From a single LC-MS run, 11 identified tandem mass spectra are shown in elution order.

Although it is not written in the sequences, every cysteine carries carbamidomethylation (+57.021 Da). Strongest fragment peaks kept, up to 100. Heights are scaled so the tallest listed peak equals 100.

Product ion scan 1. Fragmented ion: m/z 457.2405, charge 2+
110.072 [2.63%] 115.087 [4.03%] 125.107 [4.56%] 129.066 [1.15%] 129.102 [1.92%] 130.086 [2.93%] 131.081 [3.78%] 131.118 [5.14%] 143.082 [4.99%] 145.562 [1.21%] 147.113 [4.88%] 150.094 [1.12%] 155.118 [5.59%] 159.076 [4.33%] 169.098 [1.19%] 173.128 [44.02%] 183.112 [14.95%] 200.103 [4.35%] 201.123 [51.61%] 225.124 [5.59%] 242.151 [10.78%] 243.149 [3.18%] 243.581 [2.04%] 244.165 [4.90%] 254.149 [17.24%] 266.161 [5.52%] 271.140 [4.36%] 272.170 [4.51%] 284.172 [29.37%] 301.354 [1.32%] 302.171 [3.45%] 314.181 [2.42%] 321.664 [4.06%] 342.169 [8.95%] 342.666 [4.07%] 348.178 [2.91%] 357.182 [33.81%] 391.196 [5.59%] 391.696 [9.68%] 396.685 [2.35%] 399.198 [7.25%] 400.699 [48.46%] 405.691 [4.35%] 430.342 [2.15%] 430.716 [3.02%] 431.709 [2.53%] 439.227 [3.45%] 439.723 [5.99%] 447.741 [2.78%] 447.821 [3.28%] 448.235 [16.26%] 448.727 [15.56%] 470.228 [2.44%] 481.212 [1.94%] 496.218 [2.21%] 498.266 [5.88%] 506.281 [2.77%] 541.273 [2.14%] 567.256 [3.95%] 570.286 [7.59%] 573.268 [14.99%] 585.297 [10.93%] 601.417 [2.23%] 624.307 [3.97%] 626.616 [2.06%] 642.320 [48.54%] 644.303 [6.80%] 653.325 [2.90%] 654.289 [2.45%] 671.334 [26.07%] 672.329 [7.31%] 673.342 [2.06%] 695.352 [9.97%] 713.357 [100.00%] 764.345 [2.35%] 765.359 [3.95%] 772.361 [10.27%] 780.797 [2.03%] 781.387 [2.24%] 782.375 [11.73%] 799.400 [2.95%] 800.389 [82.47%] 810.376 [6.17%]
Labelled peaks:
ion	m/z
immonium H	110.072
AG internal	129.066
y1-H2O	129.102
y1-NH3	130.086
SA-CO internal	131.081
y1	147.113
SA internal	159.076
a2	173.128
b2-H2O	183.112
b2	201.123
a3	244.165
b3-H2O	254.149
y2-H2O	266.161
y2	284.172
y6 2+	321.664
y7-H2O 2+	348.178
y7 2+	357.182
y8-H2O 2+	391.696
y3	399.198
y8 2+	400.699
prec-H2O 2+	448.235
prec-NH3 2+	448.727
y4	498.266
y5	585.297
y6-H2O	624.307
y6	642.320
y7-H2O	695.352
y7	713.357
y8-H2O	782.375
y8	800.389
ID: LSAGSVDHK, firm

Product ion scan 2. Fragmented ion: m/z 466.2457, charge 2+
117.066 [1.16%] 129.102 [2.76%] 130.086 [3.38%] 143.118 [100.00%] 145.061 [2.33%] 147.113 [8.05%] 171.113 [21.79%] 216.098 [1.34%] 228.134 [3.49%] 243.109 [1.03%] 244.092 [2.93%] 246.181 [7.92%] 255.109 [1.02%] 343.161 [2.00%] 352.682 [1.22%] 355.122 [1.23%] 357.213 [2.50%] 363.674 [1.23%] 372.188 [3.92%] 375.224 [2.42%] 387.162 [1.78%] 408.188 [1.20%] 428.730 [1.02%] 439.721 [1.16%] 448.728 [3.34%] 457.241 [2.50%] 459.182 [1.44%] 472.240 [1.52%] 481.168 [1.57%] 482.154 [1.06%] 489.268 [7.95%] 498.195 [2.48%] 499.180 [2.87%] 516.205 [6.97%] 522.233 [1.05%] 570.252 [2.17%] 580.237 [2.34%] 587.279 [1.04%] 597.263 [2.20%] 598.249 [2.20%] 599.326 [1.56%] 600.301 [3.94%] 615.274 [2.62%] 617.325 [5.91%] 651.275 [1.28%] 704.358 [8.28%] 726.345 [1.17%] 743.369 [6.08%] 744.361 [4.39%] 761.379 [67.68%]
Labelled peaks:
ion	m/z
GS-CO internal	117.066
y1-H2O	129.102
y1-NH3	130.086
a2	143.118
GS internal	145.061
y1	147.113
b2	171.113
SQ internal	216.098
b3	228.134
QN internal	243.109
NE internal	244.092
y2	246.181
NEV internal	343.161
y6 2+	352.682
y3-H2O	357.213
y7-H2O 2+	372.188
y3	375.224
GSQN internal	387.162
y8-H2O 2+	428.730
prec-H2O 2+	457.241
SQNE internal	459.182
y4-NH3	472.240
y4	489.268
y5-NH3	600.301
y5	617.325
y6	704.358
y7-H2O	743.369
y7	761.379
ID: GLGSQNEVK, firm

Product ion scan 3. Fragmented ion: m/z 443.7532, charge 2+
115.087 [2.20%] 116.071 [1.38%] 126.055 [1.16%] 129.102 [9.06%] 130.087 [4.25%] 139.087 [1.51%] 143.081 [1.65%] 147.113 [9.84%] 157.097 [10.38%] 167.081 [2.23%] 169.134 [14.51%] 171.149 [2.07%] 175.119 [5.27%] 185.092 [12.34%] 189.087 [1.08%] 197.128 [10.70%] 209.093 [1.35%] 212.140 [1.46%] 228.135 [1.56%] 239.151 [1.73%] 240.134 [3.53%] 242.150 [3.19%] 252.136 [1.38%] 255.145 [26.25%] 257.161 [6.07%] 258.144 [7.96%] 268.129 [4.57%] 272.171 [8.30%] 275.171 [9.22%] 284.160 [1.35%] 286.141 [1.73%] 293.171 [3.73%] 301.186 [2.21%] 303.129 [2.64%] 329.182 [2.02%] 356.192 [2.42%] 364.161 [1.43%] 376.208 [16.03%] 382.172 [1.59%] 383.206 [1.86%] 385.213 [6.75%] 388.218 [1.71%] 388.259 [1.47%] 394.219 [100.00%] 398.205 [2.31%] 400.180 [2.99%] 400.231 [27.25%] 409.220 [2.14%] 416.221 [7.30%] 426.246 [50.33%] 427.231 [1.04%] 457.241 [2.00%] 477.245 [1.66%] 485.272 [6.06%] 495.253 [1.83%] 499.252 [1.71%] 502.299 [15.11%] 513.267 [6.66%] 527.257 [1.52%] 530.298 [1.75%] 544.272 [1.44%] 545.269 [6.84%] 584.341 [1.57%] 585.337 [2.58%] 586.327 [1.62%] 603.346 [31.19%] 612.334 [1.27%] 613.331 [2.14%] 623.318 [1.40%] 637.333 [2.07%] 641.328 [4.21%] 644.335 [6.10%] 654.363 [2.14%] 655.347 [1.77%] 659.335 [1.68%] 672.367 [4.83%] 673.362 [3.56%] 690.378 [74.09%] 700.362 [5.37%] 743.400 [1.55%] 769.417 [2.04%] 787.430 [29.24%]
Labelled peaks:
ion	m/z
y1-H2O	129.102
y1-NH3	130.087
y1	147.113
PS-CO internal	157.097
PS-H2O internal	167.081
a2	169.134
PS internal	185.092
ST internal	189.087
b2	197.128
GGI internal	228.135
IQ internal	242.150
y2-H2O	257.161
y2-NH3	258.144
PST-H2O internal	268.129
y2	275.171
b3	284.160
PST internal	286.141
y6-H2O 2+	293.171
STGG internal	303.129
TGGI internal	329.182
GGIQ internal	356.192
y3	388.259
y8 2+	394.219
PSTGG internal	400.180
y5-NH3	485.272
b6	499.252
y5	502.299
PSTGGI internal	513.267
a7	584.341
y6-H2O	585.337
y6	603.346
b7	612.334
y7-H2O	672.367
y7	690.378
y8-H2O	769.417
y8	787.430
ID: VPSTGGIQK, firm

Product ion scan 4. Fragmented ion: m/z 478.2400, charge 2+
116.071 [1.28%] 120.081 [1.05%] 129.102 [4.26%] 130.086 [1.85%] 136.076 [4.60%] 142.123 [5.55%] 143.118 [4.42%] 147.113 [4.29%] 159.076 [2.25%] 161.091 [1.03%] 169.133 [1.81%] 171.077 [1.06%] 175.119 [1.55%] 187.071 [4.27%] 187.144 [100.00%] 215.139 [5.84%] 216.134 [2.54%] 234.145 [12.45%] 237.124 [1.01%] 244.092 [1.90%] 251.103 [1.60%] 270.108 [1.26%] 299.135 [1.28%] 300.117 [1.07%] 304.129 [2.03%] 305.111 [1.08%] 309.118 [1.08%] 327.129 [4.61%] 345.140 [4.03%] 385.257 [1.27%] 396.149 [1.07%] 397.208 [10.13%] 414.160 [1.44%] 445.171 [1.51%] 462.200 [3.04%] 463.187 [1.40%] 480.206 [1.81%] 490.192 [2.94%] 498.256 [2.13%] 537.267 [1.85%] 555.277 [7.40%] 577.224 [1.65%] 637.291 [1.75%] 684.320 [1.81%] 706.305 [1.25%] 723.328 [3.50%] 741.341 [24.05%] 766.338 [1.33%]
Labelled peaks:
ion	m/z
y1-H2O	129.102
y1-NH3	130.086
immonium Y	136.076
y1	147.113
GT internal	159.076
GE internal	187.071
a2	187.144
b2	215.139
y2-H2O	216.134
y2	234.145
GEG internal	244.092
YS internal	251.103
GEGT internal	345.140
y3	397.208
y4	498.256
y5-H2O	537.267
y5	555.277
y6	684.320
y7-H2O	723.328
y7	741.341
ID: TIGEGTYSK, firm

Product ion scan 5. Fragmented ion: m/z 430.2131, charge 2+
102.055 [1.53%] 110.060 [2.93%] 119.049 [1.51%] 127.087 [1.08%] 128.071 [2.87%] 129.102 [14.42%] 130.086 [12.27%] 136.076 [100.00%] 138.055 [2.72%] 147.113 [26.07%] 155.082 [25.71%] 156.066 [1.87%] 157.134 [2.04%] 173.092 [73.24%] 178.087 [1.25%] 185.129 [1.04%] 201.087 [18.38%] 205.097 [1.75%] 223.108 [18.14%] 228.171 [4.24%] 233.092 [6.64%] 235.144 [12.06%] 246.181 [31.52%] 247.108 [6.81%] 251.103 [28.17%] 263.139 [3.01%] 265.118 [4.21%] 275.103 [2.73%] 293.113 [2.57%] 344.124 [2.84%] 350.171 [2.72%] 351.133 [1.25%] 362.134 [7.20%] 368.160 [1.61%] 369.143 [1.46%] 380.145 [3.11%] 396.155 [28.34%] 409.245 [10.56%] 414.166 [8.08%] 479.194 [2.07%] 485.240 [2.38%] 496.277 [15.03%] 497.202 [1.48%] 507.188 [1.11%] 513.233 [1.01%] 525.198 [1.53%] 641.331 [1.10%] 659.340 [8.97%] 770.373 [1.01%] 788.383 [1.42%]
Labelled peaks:
ion	m/z
immonium E	102.055
y1-H2O	129.102
y1-NH3	130.086
immonium Y	136.076
y1	147.113
a2	173.092
b2	201.087
YS-CO internal	223.108
y2-H2O	228.171
YS-H2O internal	233.092
YV-CO internal	235.144
y2	246.181
YS internal	251.103
YV internal	263.139
EY-CO internal	265.118
EY-H2O internal	275.103
EY internal	293.113
SYV internal	350.171
EYS-H2O internal	362.134
EYS internal	380.145
YSY-H2O internal	396.155
y3	409.245
YSY internal	414.166
y4	496.277
YSYV internal	513.233
y5-H2O	641.331
y5	659.340
y6-H2O	770.373
y6	788.383
ID: AEYSYVK, firm

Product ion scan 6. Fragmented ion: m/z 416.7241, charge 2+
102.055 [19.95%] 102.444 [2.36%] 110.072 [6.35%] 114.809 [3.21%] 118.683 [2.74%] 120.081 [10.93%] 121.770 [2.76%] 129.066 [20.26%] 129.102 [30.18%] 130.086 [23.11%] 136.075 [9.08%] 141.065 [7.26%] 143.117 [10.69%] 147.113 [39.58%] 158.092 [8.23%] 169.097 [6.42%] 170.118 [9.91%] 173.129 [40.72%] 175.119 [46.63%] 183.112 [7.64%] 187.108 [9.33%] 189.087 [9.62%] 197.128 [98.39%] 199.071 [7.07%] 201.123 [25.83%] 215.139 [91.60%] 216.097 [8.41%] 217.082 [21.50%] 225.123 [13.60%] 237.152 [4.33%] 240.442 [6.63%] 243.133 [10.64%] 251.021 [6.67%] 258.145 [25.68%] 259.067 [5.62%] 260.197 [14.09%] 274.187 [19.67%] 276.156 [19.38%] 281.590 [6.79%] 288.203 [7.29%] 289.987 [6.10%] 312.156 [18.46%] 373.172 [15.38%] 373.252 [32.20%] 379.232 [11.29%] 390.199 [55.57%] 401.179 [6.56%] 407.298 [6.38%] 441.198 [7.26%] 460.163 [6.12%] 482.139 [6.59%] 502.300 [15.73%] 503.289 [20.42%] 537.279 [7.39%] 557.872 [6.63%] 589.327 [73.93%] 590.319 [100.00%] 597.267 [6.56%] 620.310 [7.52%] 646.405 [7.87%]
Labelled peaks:
ion	m/z
a1	102.055
y1-H2O	129.102
y1-NH3	130.086
y1	147.113
a2	215.139
b2-H2O	225.123
b2	243.133
y2-H2O	258.145
y2	276.156
b3-H2O	312.156
y3-NH3	373.172
y3	390.199
y4	503.289
y5	590.319
ID: ELSLNEK, firm

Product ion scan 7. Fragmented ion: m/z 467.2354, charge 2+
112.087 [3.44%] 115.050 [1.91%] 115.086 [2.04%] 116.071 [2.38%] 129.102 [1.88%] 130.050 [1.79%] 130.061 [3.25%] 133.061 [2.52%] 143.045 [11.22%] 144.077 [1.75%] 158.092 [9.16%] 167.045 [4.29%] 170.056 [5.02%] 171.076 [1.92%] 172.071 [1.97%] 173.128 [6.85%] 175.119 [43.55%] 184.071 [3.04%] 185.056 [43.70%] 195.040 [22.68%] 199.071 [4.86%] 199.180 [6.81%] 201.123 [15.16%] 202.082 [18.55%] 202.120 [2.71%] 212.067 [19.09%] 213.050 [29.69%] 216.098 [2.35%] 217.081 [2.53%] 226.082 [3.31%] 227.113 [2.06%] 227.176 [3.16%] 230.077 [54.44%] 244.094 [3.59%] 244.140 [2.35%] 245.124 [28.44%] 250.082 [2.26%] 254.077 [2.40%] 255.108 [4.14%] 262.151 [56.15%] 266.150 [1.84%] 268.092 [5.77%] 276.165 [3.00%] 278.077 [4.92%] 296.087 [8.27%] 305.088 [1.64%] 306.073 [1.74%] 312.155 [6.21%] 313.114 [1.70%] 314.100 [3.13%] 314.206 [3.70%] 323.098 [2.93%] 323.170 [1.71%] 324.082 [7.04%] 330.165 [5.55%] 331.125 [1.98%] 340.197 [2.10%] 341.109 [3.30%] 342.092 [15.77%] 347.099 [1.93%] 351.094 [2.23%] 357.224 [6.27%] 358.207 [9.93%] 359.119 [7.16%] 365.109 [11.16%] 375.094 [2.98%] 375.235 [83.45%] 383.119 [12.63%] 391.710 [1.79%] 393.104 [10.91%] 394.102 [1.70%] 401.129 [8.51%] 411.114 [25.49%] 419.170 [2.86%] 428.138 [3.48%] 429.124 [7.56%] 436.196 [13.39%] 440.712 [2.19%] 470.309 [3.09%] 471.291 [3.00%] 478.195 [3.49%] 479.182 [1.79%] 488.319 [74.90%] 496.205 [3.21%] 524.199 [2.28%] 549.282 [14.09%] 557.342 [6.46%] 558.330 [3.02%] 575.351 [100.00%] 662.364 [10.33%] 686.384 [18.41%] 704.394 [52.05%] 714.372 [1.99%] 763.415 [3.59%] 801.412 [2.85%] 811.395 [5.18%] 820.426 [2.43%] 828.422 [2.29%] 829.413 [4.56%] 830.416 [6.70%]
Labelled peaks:
ion	m/z
immonium R-NH3	112.087
y1-NH3	158.092
SL-CO internal	173.128
y1	175.119
ES-H2O internal	199.071
LI-CO internal	199.180
SL internal	201.123
a2	202.082
b2-H2O	212.067
b2-NH3	213.050
NE-CO internal	216.098
ES internal	217.081
NE-H2O internal	226.082
LI internal	227.176
b2	230.077
NE internal	244.094
y2-H2O	244.140
y2-NH3	245.124
y2	262.151
ESL-H2O internal	312.155
SLI internal	314.206
ESL internal	330.165
a3	331.125
b3-H2O	341.109
b3-NH3	342.092
y3-H2O	357.224
y3-NH3	358.207
b3	359.119
y3	375.235
b4-H2O	428.138
b4-NH3	429.124
y4-H2O	470.309
y4-NH3	471.291
y4	488.319
y5-H2O	557.342
y5-NH3	558.330
y5	575.351
y6-H2O	686.384
y6	704.394
y7-NH3	801.412
ID: DNESLISR, firm

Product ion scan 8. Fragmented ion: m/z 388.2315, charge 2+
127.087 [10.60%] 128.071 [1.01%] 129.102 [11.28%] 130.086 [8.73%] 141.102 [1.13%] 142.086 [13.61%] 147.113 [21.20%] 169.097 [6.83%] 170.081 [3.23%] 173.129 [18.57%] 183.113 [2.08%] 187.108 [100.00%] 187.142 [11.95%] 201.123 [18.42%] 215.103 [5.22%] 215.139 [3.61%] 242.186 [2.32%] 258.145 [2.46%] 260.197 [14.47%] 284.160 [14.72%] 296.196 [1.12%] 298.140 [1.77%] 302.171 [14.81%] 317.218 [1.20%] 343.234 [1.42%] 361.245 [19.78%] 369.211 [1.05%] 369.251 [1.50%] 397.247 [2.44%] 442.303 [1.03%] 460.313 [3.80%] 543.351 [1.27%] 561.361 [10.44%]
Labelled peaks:
ion	m/z
y1-H2O	129.102
y1-NH3	130.086
y1	147.113
VT-CO internal	173.129
VT-H2O internal	183.113
a2	187.108
VT internal	201.123
b2	215.103
TL internal	215.139
y2-H2O	242.186
y2	260.197
TVT-H2O internal	284.160
b3-H2O	298.140
TVT internal	302.171
y3-H2O	343.234
y3	361.245
y4-H2O	442.303
y4	460.313
y5-H2O	543.351
y5	561.361
ID: DVTVTLK, firm

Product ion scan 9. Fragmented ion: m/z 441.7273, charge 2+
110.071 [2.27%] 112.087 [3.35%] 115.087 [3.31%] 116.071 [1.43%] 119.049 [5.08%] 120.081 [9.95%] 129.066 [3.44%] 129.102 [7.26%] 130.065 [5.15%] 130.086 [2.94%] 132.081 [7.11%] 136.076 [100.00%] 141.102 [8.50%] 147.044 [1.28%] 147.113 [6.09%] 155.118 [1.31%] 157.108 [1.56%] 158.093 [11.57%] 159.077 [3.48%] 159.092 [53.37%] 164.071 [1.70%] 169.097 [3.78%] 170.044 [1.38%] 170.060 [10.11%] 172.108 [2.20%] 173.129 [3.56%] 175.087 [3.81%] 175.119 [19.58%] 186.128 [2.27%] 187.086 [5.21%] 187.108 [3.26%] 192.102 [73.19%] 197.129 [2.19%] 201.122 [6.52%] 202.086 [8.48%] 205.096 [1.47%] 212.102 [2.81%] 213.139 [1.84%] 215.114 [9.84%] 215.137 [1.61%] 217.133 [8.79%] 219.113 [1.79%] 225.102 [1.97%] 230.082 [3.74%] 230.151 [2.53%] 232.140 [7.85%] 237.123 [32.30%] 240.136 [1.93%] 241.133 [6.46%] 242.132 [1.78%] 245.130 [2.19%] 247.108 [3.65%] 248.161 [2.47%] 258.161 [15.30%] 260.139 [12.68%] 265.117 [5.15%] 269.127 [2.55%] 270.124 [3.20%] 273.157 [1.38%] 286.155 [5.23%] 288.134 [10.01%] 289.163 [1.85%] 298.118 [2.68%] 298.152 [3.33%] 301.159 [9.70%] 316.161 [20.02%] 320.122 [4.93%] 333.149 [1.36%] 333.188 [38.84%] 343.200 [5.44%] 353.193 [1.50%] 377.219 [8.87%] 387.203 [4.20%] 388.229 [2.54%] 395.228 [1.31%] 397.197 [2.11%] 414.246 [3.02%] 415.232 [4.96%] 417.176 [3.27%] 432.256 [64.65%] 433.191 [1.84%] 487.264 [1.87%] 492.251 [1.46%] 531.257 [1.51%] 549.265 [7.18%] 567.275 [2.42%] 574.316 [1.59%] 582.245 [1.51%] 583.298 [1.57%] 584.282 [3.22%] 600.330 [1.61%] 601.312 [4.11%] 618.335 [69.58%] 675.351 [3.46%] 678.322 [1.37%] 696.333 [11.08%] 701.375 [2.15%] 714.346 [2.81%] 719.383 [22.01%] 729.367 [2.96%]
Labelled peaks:
ion	m/z
immonium R-NH3	112.087
immonium Y	136.076
y1-H2O	157.108
y1-NH3	158.093
TG internal	159.077
immonium W	159.092
VT-CO internal	173.129
y1	175.119
VT internal	201.122
y2-NH3	215.114
y2	232.140
a2	237.123
b2-H2O	247.108
WV-CO internal	258.161
TW-CO internal	260.139
b2	265.117
TW-H2O internal	270.124
WV internal	286.155
TW internal	288.134
y5-NH3 2+	301.159
y3-NH3	316.161
y3	333.188
TWV internal	387.203
y4-H2O	414.246
y4-NH3	415.232
y4	432.256
b3-H2O	433.191
y5-H2O	600.330
y5-NH3	601.312
y5	618.335
y6-H2O	701.375
y6	719.383
ID: YTWVTGR, firm

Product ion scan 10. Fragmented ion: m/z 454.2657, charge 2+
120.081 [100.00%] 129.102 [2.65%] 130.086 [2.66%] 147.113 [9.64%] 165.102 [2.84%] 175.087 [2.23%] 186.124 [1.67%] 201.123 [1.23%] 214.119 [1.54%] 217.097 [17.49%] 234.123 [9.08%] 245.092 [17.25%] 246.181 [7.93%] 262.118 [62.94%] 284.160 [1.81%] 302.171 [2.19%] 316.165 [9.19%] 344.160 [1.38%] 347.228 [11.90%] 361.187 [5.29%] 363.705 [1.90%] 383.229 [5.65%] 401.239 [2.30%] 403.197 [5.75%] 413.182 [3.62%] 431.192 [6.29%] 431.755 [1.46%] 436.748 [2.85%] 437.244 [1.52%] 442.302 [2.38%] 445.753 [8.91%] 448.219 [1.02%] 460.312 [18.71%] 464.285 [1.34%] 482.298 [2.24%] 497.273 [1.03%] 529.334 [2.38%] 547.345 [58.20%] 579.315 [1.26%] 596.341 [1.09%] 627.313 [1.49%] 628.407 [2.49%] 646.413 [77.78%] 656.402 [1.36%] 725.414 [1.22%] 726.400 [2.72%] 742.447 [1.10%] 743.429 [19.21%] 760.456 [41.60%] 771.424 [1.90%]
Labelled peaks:
ion	m/z
immonium F	120.081
y1-H2O	129.102
y1-NH3	130.086
y1	147.113
NV-CO internal	186.124
SL internal	201.123
NV internal	214.119
a2	234.123
b2-NH3	245.092
y2	246.181
b2	262.118
SLT-H2O internal	284.160
SLT internal	302.171
b3-NH3	344.160
y3	347.228
b3	361.187
VSLT internal	401.239
b4-NH3	431.192
y4-H2O	442.302
prec-NH3 2+	445.753
b4	448.219
y4	460.312
y5-H2O	529.334
y5	547.345
y6-H2O	628.407
y6	646.413
y7-H2O	742.447
y7-NH3	743.429
y7	760.456
ID: FNVSLTVK, firm

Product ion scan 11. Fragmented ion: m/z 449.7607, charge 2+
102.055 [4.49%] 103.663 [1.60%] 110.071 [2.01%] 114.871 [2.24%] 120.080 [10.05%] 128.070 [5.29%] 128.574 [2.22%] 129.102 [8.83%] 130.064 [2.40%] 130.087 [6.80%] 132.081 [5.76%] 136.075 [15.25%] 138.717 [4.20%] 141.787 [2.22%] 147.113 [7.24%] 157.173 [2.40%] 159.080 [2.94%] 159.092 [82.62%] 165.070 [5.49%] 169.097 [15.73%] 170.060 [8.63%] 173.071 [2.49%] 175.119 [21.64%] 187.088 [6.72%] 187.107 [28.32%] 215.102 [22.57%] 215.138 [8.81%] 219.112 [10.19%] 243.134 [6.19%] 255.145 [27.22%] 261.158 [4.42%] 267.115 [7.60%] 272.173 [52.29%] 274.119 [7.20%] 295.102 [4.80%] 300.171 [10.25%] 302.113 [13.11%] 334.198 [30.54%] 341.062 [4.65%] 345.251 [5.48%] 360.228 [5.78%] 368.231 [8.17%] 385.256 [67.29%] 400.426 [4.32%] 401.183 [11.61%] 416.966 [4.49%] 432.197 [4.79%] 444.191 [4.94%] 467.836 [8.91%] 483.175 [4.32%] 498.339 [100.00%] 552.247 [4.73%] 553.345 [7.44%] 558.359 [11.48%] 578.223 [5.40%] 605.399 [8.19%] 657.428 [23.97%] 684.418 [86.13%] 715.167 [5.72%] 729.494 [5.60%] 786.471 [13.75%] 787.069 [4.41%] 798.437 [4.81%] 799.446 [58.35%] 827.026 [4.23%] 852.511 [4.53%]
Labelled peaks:
ion	m/z
immonium W	159.092
y1	175.119
a2	187.107
b2	215.102
y2-NH3	255.145
y2	272.173
DW-CO internal	274.119
WL internal	300.171
DW internal	302.113
y5-NH3 2+	334.198
y3-NH3	368.231
y3	385.256
b3	401.183
y4	498.339
y5	684.418
y6	799.446
ID: VDWLLPR, firm

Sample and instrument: The sample: run type: standard. Precursors were fragmented using HCD. The sample consists of synthetic peptides.